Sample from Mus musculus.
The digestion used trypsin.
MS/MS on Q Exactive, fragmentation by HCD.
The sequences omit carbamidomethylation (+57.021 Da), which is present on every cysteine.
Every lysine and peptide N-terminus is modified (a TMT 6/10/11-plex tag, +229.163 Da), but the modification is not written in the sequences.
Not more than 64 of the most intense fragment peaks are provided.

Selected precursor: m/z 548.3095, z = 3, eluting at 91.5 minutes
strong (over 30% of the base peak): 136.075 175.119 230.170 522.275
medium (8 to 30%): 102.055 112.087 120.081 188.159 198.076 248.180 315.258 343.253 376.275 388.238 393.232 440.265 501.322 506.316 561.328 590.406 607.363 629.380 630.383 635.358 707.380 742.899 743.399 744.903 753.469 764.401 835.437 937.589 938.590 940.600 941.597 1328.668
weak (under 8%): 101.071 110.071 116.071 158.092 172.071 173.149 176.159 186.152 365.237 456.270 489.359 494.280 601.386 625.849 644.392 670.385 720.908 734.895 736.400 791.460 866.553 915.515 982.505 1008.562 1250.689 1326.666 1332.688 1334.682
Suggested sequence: YELEAFKER
How sure: high, 99%
Close rivals: none found
Chemical formula: C70[13C]8H121N15[15N]2O21; Precursor mass error: -4.0 ppm; Matched intensity: 51%; Protein: Hsp90 co-chaperone Cdc37 (Cdc37, Q61081); Precursor neutral mass: 1641.907 Da
Assignments: 102.055 is E immonium, 112.087 is R-NH3 immonium, 120.081 is F immonium, 136.075 is Y immonium, 158.092 is y1-NH3, 175.119 is y1, 230.170 is whole tag, 365.237 is a1, 393.232 is b1, 440.265 is y5++, 494.280 is a2, 522.275 is b2, 561.328 is y7++, 607.363 is a3, 625.849 is y8++, 635.358 is b3, 644.392 is y3-NH3, 670.385 is b7++, 764.401 is b4, 791.460 is y4-NH3, 835.437 is b5, 982.505 is b6, 1008.562 is y6, 1250.689 is y8